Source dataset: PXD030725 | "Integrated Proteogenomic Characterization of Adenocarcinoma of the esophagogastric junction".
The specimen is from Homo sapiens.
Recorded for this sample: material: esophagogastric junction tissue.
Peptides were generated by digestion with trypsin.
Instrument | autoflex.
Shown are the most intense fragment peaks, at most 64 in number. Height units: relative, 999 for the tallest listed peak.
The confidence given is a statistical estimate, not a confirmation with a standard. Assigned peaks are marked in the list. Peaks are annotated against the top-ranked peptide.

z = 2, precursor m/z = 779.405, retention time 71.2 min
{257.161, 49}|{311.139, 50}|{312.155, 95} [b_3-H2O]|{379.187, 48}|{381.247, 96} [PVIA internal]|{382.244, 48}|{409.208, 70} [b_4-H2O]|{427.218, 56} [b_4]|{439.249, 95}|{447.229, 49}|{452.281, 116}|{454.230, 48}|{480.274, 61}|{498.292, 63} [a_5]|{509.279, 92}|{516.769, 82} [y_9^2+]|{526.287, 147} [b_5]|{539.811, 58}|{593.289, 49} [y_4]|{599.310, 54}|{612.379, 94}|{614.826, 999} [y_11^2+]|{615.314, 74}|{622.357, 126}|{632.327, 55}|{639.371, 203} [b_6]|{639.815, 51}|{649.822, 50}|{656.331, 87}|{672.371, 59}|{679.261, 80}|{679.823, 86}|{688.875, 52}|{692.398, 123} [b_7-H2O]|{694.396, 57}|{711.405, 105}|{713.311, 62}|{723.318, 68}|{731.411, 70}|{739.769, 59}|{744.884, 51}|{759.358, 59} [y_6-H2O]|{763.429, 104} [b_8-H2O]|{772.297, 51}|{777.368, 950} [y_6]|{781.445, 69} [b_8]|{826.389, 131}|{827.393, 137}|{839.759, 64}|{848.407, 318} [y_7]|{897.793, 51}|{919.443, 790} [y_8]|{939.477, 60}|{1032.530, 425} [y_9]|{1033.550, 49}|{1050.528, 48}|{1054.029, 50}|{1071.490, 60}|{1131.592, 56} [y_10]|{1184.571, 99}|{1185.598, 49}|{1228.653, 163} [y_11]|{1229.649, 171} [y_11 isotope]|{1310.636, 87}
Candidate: ESLPVIAAPSMWTR
Match confidence: 99%
Modifications: none; Molecular formula: C70H112N18O20S; Calculated mass: 1556.8021 Da; Matched intensity: 63%; Backbone bonds with an ion: 7 of 13; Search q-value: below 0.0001; Protein: Golgi resident protein GCP60 (ACBD3, Q9H3P7); Protein positions: 364-377; Organism: Homo sapiens; Stretches of unproven order: E1-L3, P9-S10, M11-R14